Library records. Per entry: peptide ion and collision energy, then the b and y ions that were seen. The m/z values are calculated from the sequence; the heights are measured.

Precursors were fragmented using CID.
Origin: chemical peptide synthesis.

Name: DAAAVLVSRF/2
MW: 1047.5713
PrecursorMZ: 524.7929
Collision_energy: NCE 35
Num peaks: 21
166.086 16 y1+
187.071 1 b2+
258.108 2 b3+
311.190 1 y5++
322.187 9 y2+
329.146 4 b4+
360.724 1 y6++
396.242 1 y7++
409.219 7 y3+
428.214 10 b5+
431.761 1 y8++
442.253 31 b9++
508.288 9 y4+
541.298 7 b6+
621.372 12 y5+
640.366 9 b7+
720.440 4 y6+
727.398 10 b8+
791.477 1 y7+
862.515 1 y8+
883.500 100 b9+

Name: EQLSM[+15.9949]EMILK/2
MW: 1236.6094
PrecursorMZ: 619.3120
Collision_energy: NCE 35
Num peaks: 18
258.108 9 b2+
260.197 53 y2+
317.186 1 y5++
371.193 4 b3+
373.281 26 y3+
434.219 5 y7++
458.225 1 b4+
490.761 56 y8++
504.321 20 y4+
633.364 41 y5+
734.303 1 b6+
780.399 30 y6+
865.343 2 b7+
867.431 100 y7+
978.427 10 b8+
980.516 38 y8+
1091.511 10 b9+
1108.574 2 y9+

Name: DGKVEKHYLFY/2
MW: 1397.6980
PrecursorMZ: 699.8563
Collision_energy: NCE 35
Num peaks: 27
265.134 1 b5++
301.151 2 b3+
329.150 8 y2+
329.182 8 b6++
400.219 4 b4+
435.729 1 y6++
442.234 2 y3+
479.243 6 b8++
500.250 2 y7++
529.262 10 b5+
535.785 8 b9++
549.785 2 y8++
605.297 5 y4+
609.319 100 b10++
613.832 3 y9++
642.343 22 y10++
657.357 6 b6+
742.356 5 y5+
794.416 3 b7+
870.451 7 y6+
957.479 7 b8+
999.493 6 y7+
1070.563 11 b9+
1098.562 5 y8+
1217.631 1 b10+
1226.657 1 y9+
1283.678 1 y10+